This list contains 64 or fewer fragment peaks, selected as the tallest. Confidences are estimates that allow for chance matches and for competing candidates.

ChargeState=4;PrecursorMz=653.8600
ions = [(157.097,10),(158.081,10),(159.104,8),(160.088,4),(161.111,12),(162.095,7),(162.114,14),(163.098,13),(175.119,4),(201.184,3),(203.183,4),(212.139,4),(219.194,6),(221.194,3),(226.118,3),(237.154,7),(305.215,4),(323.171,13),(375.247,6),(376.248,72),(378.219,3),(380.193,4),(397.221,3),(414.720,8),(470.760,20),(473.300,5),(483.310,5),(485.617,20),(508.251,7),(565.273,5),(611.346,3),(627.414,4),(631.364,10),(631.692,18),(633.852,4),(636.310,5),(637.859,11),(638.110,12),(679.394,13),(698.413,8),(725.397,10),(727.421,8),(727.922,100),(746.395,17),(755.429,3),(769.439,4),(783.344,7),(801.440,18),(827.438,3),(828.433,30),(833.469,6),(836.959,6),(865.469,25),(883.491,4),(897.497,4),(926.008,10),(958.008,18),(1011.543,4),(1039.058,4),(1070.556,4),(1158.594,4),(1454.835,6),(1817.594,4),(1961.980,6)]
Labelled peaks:
- y1, 175.119
- y7, 828.433
- y7++, 414.720
- y9++, 679.394
- y10, 1454.835
- y10++, 727.922
- y10+++, 485.617
- y11++, 801.440
- y12++, 836.959
- y13++, 865.469
- y15++, 958.008
- y17++, 1070.556
- y18+++, 746.395
- b1, 376.248
- b2, 473.300
- b4, 698.413
- b5, 755.429
- b6, 883.491
- b8, 1011.543
- b9, 1158.594
- y11-CH4SO++, 769.439
- y13-CH4SO++, 833.469
- y15-CH4SO++, 926.008
- parent-CH4SO++++, 637.859
- internal PQ, 226.118
- internal PPQ, 323.171
- internal PPQG, 380.193
- internal PPQGQ, 508.251
- internal PPQGQG, 565.273
- internal PPK[+304.2054], 627.414
- tag ion, 305.215
- parent-CH4SO++++ 13C, 638.110
Assignment: [+304.2054]-APPQGQGAM[+15.9949]PPK[+304.2054]PQTAQQR
Confidence in the match: 99%
Modified residues: an iTRAQ 8-plex tag on the N-terminus, oxidation on M9 and an iTRAQ 8-plex tag on K12 | Molecular formula: C98[13C]14H186N34[15N]2O33S | Theoretical neutral mass: 2611.4114 Da | Mass error: -0.2 ppm | Matched intensity: 67% | Bond coverage: 11 of 18 | Order not fixed by the main ion series: P3-Q4, P11-K12, P13-Q18

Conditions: Biological source: Phaeodactylum tricornutum. Experimental condition: material: cells; fraction: fraction 2. Which instrument? LTQ Orbitrap Velos.